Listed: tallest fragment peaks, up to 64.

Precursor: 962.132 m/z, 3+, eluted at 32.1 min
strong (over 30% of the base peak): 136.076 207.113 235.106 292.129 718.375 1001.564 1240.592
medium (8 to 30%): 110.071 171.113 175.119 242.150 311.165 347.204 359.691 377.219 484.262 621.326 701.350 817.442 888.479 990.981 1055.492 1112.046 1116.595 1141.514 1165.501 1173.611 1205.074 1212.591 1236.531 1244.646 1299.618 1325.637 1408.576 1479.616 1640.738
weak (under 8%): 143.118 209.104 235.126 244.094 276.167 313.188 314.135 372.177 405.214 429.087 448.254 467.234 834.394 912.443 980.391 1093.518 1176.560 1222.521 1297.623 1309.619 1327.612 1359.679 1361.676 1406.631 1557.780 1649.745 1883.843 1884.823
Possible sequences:
1. YAGLAGELESAGVSPTDAGDLAVPHHATR, carrying a sodium ion in place of a proton (+21.982 Da) at an undetermined site [0.90]
Protein match: Arginase (rocF, A0A558GEV3) | Residues: 31-59 | Protein's organism: Haloferax volcanii | Measured neutral mass: 2883.374 Da
Explained peaks:
718.375	y6
292.129	b3
136.076	imm Y
235.106	b2
1001.564	y9
1240.592	b13
207.113	a2
888.479	y8
484.262	y4
1205.074	y24^2
1244.646	y12
377.219	a4
817.442	y7
1173.611	y11
359.691	y6^2
1299.618	a14
175.119	y1
1212.591	a13
242.150	int. AGL
311.165	y5^2
701.350	y6-NH3
347.204	y3
1112.046	y22^2
621.326	y5
1141.514	b12
1325.637	y27^2
171.113	int. GL
110.071	imm H
1055.492	y21^2
1640.738	b17
1116.595	y10
1327.612	b14
143.118	int. GL-CO
1176.560	y23^2
1883.843	b20
313.188	int. AGLA
1359.679	y13
314.135	int. PTD
405.214	b4
1557.780	y15
467.234	y4-NH3
276.167	y2
244.094	int. DAG
209.104	int. HA
372.177	int. PHH
1309.619	b14-H2O

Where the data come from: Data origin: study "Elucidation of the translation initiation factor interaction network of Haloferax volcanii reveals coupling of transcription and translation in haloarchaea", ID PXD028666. Sample from Haloferax volcanii. The sample: material: cytoplasmic extract, nickel affinity eluate; extract: His6-tag co-affinity isolation, tryptic digest. The proteins underwent trypsin digestion. Acquired on LTQ Orbitrap Velos with HCD.